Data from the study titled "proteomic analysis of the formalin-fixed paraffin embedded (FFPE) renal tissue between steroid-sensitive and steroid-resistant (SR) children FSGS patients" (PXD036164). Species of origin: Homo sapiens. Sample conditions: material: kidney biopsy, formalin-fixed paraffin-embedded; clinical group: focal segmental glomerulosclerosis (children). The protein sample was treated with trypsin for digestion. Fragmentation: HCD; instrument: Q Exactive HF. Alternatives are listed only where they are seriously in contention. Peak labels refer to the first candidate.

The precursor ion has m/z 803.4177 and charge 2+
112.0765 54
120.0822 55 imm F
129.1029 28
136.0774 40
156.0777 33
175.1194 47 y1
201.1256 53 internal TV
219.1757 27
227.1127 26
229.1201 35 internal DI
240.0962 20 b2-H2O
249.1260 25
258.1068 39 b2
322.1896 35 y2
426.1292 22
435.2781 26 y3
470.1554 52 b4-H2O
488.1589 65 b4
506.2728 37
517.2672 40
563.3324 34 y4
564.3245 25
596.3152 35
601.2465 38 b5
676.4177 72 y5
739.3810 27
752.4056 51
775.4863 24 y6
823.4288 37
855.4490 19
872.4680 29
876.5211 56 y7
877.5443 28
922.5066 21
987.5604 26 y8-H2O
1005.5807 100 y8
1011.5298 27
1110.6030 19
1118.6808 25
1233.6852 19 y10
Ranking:
- [+27.9949]-TQDDIETVLQLFR | 90%
Formula: C70H112N18O25
Theoretical neutral mass: 1604.8046 Da
Precursor error: +10.1 ppm
Explained intensity: 54%
Taxon: Homo sapiens
Residues the ladder does not order: T1-Q2